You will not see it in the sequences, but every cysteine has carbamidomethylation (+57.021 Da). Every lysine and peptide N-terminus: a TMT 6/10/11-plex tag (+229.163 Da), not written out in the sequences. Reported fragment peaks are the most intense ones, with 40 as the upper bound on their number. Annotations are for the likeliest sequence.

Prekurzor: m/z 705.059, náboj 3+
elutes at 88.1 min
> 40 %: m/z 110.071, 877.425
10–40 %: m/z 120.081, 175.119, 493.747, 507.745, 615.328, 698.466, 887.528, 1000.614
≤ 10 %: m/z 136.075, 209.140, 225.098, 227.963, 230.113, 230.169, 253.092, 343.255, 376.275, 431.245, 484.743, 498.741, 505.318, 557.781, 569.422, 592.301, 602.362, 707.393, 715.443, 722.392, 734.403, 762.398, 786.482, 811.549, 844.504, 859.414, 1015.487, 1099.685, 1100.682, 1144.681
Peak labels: 175.119: y1 +R, 602.362: y5, 715.443: y6 +I, 786.482: y7 +A, 887.528: y8 +T, 1000.614: y9 +L, 1099.685: y10 +V, 431.245: b2 +NS, 615.328: b4 +PS, 762.398: b5 +F, 877.425: b6 +D, 507.745: b7^2+ +H, 859.414: b6-H2O, 498.741: b7-H2O^2+, 734.403: a5, 225.098: internal DH-CO, 230.113: internal TQ, 253.092: internal DH, 110.071: imm H, 120.081: imm F, 230.169: tag ion, 1100.682: y10 isotope
Best candidate: NSPSFDHVLTAITQVVR
Chance of being right: 99%
PTMs: only the fixed ones; Formula: C91[13C]4H154N25[15N]O28; Calculated mass: 2112.1530 Da; Explained intensity: 76%; Bonds covered: 11 of 16; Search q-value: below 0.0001; Observed mass: 2112.155 Da; Residues whose order the peaks leave open: N1-S2, P3-S4, T13-V16

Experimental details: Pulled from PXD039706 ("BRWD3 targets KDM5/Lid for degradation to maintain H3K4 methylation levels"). The sample was obtained from Drosophila melanogaster. Experimental condition: material: embryos; time: 18-24 h after egg laying; extract: anti-HA immunoprecipitation; mixed conditions: BRWD3-HA IP and Oregon-R control IP, 3 replicates each. The sample was digested using trypsin. The measurements used Orbitrap Fusion as the mass spectrometer and HCD for fragmentation.